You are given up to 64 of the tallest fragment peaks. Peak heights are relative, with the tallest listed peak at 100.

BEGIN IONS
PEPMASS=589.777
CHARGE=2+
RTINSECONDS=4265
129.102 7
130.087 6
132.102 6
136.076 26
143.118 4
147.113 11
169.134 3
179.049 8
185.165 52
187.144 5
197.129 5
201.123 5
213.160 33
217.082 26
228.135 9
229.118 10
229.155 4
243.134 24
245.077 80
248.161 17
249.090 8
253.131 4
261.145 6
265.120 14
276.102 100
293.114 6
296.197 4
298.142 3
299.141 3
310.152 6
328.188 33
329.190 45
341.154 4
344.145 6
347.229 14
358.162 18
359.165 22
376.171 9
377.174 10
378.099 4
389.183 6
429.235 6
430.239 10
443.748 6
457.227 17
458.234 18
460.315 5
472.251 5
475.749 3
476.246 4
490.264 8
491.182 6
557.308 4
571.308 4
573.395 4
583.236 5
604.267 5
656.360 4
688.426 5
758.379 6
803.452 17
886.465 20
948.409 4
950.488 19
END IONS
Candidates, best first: {"YEGASTIFGPH": 0.50}
Measured neutral mass: 1177.539 Da
Fragment assignments: 136.076 is imm. Y, 253.131 is y2, 265.120 is a2, 293.114 is b2, 310.152 is y3, 457.227 is y4, 758.379 is y7

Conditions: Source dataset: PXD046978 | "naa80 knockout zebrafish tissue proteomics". The biological material was derived from Danio rerio. Sample details: material: gut; genotype: wild type. The digesting enzyme was trypsin. Note that the data were acquired on Orbitrap Exploris 480 with HCD fragmentation.